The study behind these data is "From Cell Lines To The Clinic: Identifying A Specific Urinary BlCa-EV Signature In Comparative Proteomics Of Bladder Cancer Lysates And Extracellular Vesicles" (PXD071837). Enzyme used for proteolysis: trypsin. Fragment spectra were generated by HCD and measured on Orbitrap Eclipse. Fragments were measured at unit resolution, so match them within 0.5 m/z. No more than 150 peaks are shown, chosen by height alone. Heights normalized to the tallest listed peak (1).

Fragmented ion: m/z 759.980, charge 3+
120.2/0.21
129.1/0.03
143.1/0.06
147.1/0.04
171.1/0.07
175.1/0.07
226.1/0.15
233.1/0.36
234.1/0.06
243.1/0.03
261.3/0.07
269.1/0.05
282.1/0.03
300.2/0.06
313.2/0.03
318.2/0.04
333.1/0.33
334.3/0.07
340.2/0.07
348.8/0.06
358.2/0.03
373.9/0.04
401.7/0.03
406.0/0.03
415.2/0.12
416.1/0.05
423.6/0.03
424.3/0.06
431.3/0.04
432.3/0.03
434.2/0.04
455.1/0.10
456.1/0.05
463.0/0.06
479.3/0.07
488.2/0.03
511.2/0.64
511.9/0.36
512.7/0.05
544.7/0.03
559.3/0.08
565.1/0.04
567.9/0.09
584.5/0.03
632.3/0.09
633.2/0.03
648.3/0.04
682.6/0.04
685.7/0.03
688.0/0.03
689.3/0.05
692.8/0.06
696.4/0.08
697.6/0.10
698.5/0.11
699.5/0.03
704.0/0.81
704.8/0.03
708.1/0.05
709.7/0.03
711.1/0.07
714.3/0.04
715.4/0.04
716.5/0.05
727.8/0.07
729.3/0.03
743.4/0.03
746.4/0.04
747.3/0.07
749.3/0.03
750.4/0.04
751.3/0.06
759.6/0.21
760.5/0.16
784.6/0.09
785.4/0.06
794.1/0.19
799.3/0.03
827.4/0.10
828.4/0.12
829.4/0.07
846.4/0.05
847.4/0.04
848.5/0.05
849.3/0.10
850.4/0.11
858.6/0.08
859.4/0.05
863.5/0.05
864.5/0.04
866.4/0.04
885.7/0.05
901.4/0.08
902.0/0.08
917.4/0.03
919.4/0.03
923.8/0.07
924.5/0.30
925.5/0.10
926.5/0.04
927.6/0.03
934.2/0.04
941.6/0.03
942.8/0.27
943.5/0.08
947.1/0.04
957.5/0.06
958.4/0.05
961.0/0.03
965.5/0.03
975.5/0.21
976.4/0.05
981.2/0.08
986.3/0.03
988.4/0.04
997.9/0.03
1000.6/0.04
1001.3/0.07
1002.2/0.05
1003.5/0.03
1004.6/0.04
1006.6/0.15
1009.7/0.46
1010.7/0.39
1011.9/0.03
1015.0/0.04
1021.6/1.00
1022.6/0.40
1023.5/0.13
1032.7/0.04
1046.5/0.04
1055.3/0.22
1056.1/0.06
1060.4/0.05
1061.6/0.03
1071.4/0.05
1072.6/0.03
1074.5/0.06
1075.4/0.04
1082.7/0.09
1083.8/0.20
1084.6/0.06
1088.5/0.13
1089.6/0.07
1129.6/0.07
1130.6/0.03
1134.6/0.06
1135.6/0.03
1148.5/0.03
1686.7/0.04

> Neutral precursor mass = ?
Evaluating 3 × (m/z − 1.00728) gives 2276.918 Da.

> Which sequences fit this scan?
LFGNM[Oxidation]EGDCPSDWKTDSTCR
How sure: strong
Not ruled out: none close

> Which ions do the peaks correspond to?
y1 175.1
y15^2+ 850.4
y18^2+ 1009.7
y19^2+ 1082.7
b3 318.2
b15^2+ 849.3
b3-H2O 300.2
b4-NH3 415.2
a2 233.1
F immonium 120.2

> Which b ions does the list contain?
b3 and b15.

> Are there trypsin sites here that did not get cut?
Count: 1. Location: after K14.

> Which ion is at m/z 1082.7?
Ion y19^2+ is the peak at m/z 1082.7: the last 19 residues (FGNMEGDCPSDWKTDSTCR), charge 2+.